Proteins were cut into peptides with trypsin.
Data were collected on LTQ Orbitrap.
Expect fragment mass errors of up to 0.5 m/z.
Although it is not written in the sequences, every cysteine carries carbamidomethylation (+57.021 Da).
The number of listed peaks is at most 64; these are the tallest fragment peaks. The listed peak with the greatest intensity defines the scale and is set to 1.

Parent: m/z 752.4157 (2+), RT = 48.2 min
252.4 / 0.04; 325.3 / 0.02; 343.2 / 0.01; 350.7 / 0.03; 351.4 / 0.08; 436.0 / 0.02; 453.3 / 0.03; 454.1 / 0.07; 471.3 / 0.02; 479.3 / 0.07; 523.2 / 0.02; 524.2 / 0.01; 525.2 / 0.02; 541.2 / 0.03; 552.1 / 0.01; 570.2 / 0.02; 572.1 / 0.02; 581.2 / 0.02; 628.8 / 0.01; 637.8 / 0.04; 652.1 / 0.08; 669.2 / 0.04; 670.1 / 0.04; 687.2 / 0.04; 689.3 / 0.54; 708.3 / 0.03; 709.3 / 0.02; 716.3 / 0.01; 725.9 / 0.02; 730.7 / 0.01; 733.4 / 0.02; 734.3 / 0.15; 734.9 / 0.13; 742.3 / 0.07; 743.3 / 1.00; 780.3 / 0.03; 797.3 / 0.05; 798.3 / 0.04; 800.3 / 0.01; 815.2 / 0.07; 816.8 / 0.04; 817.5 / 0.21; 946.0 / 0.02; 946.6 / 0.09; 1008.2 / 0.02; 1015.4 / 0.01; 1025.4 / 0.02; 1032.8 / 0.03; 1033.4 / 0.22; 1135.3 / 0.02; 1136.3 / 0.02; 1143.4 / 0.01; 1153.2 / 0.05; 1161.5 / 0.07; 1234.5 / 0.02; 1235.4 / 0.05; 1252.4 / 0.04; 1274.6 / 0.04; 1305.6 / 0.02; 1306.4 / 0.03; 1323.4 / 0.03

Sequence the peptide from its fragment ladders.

The precursor, m/z 752.4157 with charge state 2+, has neutral mass 1502.817 Da.

Starting from water plus a proton (19.018), the y series reads from the C-terminus:
y? 351.4: +332.4 = an open gap
y? 479.3: +127.9 = K/Q
y? 689.3: +210.0 = a gap consistent with L/I + P
y? 817.5: +128.2 = K/Q
y? 946.6: +129.1 = E
y? 1033.4: +86.8 = S
y? 1161.5: +128.1 = K/Q
y? 1274.6: +113.1 = L/I
Interval from the last y ion to the full peptide (MH+): 229.2 = a gap consistent with D + N, or K/Q + T

b series, read from the N-terminus, starting from a proton (1.007):
b? 471.3: +470.3 = an open gap
b? 687.2: +215.9 = a gap consistent with D + T, or E + S
b? 815.2: +128.0 = K/Q
b? 1025.4: +210.2 = a gap consistent with L/I + P
b? 1252.4: +227.0 = a gap consistent with A + R, or K/Q + V, or L/I + N
b? 1323.4: +71.0 = A
Final b -> MH+ less water: 162.4 = an open gap

Joining the ladders at b 1252.4 and y 351.4: 99.0 = V

Partial sequence: <gap 229.2>L(K/Q)SE(K/Q)<gap 210.2>(K/Q)VA<gap 162.4>. L stands for leucine or isoleucine, which have the same mass.

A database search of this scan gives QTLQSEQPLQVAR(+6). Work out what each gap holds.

Gap 229.2 -> QT (229.106)
Gap 210.2 -> PL (210.137)
Gap 162.4 -> R(+6) (162.121)
The peptide's calculated mass is 1502.815 Da.

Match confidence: secure
Fragment annotation:
351.4: y3
453.3: b4-H2O
454.1: b4-NH3
471.3: b4
479.3: y4
541.2: b5-NH3
637.8: y11++
669.2: b6-H2O
687.2: b6
689.3: y6
743.3: p-H2O++
797.3: b7-H2O
815.2: b7
817.5: y7
946.6: y8
1025.4: b9
1033.4: y9
1161.5: y10
1252.4: b11
1274.6: y11
1323.4: b12